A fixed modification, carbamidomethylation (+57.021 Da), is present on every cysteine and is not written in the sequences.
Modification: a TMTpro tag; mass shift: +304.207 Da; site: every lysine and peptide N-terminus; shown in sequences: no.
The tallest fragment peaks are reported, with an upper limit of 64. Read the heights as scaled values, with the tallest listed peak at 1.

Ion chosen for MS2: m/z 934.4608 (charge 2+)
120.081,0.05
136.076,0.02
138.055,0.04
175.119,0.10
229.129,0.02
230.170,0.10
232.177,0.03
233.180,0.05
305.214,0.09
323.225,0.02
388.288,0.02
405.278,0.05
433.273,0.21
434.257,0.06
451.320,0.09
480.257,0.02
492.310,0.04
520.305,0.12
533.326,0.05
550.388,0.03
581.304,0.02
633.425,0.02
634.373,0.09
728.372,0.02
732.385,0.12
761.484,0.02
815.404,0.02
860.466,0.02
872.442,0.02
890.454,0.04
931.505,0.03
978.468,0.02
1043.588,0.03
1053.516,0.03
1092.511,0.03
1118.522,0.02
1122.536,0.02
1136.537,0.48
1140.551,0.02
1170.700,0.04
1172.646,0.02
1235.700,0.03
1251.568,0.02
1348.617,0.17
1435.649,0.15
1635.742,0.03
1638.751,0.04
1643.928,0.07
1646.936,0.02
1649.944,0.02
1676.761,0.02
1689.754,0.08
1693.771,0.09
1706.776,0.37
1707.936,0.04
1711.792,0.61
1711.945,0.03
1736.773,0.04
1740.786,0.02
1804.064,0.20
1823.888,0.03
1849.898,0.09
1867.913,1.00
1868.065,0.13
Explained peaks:
175.119	y1
480.257	y4
581.304	y5
728.372	y6
815.404	y7
978.468	y8
1136.537	y10
1251.568	y11
1348.617	y12
1435.649	y13
433.273	b1
520.305	b2
732.385	b4
890.454	b6
1053.516	b7
1140.551	b8
229.129	y2-NH3
1118.522	y10-H2O
872.442	b6-H2O
1122.536	b8-H2O
405.278	a1
492.310	a2
1867.913	precursor
120.081	imm(F)
136.076	imm(Y)
305.214	cleaved tag
Rank 1: QSPDGTYSFTSFAR
Posterior probability: 99%
Next best: -
Precursor mass error: -0.1 ppm
Matched intensity: 52%
Bonds covered: 10 of 13
Protein match: Tapasin (TAPBP, A0A9F3QTV6)
Location: 358-371
Species: Python bivittatus

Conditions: The sample was taken from Python bivittatus. Sample conditions: material: heart ventricle tissue; mixed: pooled feeding timepoints (TMT multiplex). Proteins were digested with trypsin. The instrument in this experiment was Q Exactive HF-X. Fragments with a clear isotope pattern were recalculated as singly charged ions.